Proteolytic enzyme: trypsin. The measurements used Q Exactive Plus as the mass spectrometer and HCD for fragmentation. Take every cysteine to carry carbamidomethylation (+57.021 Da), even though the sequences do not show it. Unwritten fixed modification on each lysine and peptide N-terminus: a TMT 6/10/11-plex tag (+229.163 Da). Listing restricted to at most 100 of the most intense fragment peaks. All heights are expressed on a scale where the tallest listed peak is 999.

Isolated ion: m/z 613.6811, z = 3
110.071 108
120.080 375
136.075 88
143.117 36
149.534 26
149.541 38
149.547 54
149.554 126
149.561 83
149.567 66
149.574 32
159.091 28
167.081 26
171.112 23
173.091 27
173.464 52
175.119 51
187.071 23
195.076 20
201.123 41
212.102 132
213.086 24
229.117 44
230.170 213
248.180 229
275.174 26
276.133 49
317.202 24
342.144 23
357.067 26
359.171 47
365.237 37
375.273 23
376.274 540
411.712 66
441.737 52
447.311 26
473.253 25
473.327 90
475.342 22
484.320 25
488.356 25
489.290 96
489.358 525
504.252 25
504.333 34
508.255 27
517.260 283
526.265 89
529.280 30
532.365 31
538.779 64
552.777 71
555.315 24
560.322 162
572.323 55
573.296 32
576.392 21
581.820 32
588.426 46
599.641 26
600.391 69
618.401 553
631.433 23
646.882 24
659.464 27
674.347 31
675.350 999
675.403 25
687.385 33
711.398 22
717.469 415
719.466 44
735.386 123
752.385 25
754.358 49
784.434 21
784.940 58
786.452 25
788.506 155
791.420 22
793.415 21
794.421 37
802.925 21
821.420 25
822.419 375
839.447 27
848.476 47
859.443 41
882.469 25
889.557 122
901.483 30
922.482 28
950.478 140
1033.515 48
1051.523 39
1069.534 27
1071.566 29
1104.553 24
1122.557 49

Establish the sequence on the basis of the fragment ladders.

Precursor: m/z 613.6811; charge: 3+; neutral mass: 1838.021 Da.

y series, C-terminal end first, starting from the mass of water plus a proton (19.018):
y1 376.274: +357.256 = K(+229.16)
y2 489.358: +113.084 = L/I
y3 618.401: +129.043 = E
y4 717.469: +99.068 = V
y5 788.506: +71.037 = A
y6 889.557: +101.051 = T
Mass difference, last y ion to MH+: 949.47 = an open gap

b ladder (N-terminus first), start = proton (1.007):
b1 317.202: +316.195 = S with the terminal +229.16
b3 489.290: +172.088 = a gap (could be A + T, in either order)
b4 560.322: +71.032 = A
b5 675.350: +115.028 = D
b6 822.419: +147.069 = F
b7 950.478: +128.059 = Q
b8 1051.523: +101.045 = T
b9 1122.557: +71.034 = A

Together the steps give S[gap 172.088]ADFQTAVELK, with each open stretch written as its mass. Read L as L or I.

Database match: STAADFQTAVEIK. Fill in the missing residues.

TA accounts for the 172.088 gap (calc. 172.085).
Calculated mass 1838.019 Da; observed 1838.021 Da.

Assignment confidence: 99%
Identified fragments: y1 at 376.274, y2 at 489.358, y3 at 618.401, y4 at 717.469, y5 at 788.506, y6 at 889.557, y11++ at 711.398, b1 at 317.202, b3 at 489.290, b4 at 560.322, b5 at 675.350, b6 at 822.419, b7 at 950.478, b8 at 1051.523, b9 at 1122.557, y3-H2O at 600.391, b8-H2O at 1033.515, b9-H2O at 1104.553, a6 at 794.421, a7 at 922.482, int(AV-CO) at 143.117, int(AV) at 171.112, int(TA) at 173.091, int(AD) at 187.071, int(VE-CO) at 201.123, int(VE) at 229.117, int(FQ) at 276.133, F immonium at 120.080, cleaved tag at 230.170